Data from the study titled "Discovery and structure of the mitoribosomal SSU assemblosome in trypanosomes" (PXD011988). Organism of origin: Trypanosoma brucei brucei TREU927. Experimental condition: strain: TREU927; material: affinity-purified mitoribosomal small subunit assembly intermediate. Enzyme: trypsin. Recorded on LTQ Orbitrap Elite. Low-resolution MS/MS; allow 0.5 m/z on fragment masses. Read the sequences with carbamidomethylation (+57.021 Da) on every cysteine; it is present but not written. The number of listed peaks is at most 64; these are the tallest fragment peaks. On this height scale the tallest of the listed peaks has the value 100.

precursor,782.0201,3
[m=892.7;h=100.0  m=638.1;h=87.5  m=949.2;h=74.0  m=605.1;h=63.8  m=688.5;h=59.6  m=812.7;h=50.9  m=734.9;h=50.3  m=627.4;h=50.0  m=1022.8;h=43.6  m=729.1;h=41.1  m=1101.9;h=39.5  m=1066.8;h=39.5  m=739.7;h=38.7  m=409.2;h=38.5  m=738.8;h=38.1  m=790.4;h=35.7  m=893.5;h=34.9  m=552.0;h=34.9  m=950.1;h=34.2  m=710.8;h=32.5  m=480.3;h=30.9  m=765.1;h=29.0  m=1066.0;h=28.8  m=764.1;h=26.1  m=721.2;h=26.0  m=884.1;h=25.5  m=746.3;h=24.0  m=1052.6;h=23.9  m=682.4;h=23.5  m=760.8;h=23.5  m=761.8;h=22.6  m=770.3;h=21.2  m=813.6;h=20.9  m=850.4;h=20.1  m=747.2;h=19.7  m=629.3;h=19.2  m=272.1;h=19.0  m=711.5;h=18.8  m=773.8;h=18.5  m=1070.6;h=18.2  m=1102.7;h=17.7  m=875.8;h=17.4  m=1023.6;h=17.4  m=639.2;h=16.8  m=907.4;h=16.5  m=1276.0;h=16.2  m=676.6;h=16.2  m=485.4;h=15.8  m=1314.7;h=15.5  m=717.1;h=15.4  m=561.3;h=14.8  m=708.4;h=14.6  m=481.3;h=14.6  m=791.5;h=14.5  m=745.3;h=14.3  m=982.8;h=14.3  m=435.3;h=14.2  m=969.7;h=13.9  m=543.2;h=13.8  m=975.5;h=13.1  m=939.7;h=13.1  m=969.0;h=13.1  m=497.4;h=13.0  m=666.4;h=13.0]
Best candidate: AAASM[Oxidation]LCFTTPDSNAYFAPHR (prob. 99%)
Molecular formula: C102H150N28O32S2
Monoisotopic mass: 2343.0412 Da
Explained intensity: 48%
Bonds covered: 14 of 20
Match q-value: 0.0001
From protein: Uncharacterized protein (Tb03.27F10.650, Q57WW5)
Residues: 119-139
Neutral mass: 2343.038 Da
Explained peaks:
- 409.2: y3
- 480.3: y4
- 485.4: b9^2+
- 543.2: b6-H2O
- 561.3: b6
- 627.4: y5
- 638.1: y11^2+
- 688.5: y12^2+
- 721.2: b7
- 734.9: y19^3+
- 738.8: y13^2+
- 790.4: y6
- 791.5: y6 iso1
- 812.7: y14^2+
- 850.4: b16-H2O^2+ or b8-H2O
- 892.7: y15^2+
- 949.2: y16^2+
- 975.5: y8
- 1022.8: y17^2+
- 1066.0: y18^2+
- 1070.6: b10
- 1101.9: y19^2+